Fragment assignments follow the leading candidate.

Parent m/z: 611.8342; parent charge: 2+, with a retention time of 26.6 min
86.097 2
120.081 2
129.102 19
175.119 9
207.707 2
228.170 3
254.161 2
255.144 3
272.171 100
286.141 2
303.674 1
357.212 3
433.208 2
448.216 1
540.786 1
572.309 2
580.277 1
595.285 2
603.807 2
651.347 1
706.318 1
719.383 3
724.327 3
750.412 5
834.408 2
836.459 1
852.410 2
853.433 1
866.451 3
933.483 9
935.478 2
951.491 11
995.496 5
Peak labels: 175.12 y1 | 272.17 y2 | 572.31 y5 | 719.38 y6 | 866.45 y7 | 995.50 y8 | 228.17 b2 | 357.21 b3 | 651.35 b5 | 836.46 b7 | 951.49 b8 | 254.16 y2-H2O | 255.14 y2-NH3 | 933.48 b8-H2O | 448.22 FGKD internal | 120.08 imm. F
Best hit: VKEFFGKDPR
How sure: fairly high
Competing matches: none in contention
Modifications: none
Formula: C57H87N15O15
Precursor error: +2.6 ppm
Intensity explained: 75%
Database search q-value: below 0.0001
Neutral mass: 1221.654 Da
Stretches of unproven order: V1-K2, G6-K7

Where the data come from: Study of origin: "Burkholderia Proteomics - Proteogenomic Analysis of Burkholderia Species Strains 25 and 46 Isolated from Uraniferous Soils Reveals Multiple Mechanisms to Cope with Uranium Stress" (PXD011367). Sampled organism(s): Burkholderia sp. H5.7(2011). Recorded for this sample: strain: SRS-46; genome: SAMN08567954; material: cells; treatment: uranyl nitrate; dose: 1000 µM uranium; time: 1 day; medium: 4 M medium with 0.04% yeast extract. The digestion used trypsin. Recorded on Q Exactive.